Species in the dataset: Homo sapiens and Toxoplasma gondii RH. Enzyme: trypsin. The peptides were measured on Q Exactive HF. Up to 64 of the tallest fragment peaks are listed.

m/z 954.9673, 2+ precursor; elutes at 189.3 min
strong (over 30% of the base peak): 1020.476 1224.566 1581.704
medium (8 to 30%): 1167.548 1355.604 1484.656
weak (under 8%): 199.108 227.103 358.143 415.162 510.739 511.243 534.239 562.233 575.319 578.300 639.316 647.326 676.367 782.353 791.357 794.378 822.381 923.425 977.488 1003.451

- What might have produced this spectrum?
  LTIPEMGFPESEQQFR
How sure: very strong, 99%

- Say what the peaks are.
  y8 1020.476
y13 1581.704
y10 1224.566
y11 1355.604
y9 1167.548
y12 1484.656
y6 794.378
y8-NH3 1003.451
y7 923.425
y13++ 791.357
PE internal 227.103
y4 578.300
PEMGF internal 562.233
PEM internal 358.143
PEMG internal 415.162
y8++ M+1 511.243
y13-H2O++ 782.353
PE-CO internal 199.108
y8++ 510.739

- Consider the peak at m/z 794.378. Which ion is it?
  The peak at m/z 794.378 comes from y6, that is, the last 6 residues (SEQQFR), charge 1+.

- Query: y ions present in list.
  y4, y6, y7, y8, y9, y10, y11, y12 and y13.

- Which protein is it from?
  SRS15A (BN1205_011408, V4Z307, Toxoplasma gondii), residues 307 to 322.

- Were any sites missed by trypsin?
  It has none.